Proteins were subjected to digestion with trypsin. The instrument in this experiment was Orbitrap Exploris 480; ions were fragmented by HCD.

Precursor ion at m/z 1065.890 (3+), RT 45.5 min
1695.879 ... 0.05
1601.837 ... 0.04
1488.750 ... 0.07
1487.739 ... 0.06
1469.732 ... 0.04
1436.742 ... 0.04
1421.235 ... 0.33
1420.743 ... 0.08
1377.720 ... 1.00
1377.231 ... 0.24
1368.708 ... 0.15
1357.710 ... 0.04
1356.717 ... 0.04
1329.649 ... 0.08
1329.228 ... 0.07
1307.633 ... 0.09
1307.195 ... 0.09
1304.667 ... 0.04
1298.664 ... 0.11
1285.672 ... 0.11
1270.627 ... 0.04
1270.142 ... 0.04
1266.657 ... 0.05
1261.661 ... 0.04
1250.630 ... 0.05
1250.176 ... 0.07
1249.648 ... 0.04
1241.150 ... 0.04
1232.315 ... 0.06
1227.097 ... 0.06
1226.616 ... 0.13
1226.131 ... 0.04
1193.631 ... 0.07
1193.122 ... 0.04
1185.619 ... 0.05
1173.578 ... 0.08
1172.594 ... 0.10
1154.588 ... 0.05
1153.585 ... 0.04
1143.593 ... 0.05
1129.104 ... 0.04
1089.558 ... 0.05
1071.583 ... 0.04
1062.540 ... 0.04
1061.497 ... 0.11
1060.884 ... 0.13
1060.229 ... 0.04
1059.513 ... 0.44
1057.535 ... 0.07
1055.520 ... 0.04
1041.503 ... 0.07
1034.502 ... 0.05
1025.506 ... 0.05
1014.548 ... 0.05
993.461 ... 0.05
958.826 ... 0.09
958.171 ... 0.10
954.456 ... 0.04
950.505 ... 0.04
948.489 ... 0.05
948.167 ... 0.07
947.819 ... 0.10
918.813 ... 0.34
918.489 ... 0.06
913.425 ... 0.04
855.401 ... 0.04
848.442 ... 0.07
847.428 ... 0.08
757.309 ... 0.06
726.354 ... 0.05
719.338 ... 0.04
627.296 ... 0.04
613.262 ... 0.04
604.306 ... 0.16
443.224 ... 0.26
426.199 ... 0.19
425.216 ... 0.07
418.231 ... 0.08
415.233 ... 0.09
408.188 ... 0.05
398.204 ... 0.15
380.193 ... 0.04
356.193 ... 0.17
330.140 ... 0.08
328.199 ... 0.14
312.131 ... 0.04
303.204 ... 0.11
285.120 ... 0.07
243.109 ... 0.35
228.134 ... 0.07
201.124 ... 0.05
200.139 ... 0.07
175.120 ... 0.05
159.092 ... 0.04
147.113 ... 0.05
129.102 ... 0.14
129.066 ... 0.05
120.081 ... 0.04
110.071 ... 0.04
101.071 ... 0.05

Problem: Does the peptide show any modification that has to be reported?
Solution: Yes, it is modified: deamidation on N27.

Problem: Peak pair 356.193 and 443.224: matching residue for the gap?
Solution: Here the gap is 87.031, a match for serine (S) with its residue mass of 87.032.

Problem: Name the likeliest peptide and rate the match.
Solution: GANLSPSAQNDLEVAKIMALIPDKDWN[Deamidated]GVK (98%)

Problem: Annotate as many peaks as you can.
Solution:
101.071	a(2)
129.066	b(2)
129.102	y(1)-H2O
147.113	y(1)
159.092	Imm-W
243.109	b(3)
303.204	y(3)
328.199	a(4)
356.193	b(4)
415.233	a(5)
418.231	y(4)
425.216	b(5)-H2O
426.199	b(5)-NH3
443.224	b(5)
604.306	y(5)
613.262	int PSAQND
719.338	y(6)
847.428	y(7)
1014.548	y(18)^2
1041.503	y(9)-H2O
1059.513	y(9)
1154.588	y(10)-H2O
1172.594	y(10)
1185.619	y(21)^2
1241.150	y(22)-NH3^2
1249.648	y(22)^2
1285.672	y(11)
1356.717	y(12)
1357.710	y(12) 13C
1368.708	y(25)-NH3^2
1377.231	y(25)^2
1420.743	y(26)^2
1469.732	y(13)-H2O
1487.739	y(13)
1488.750	y(13) 13C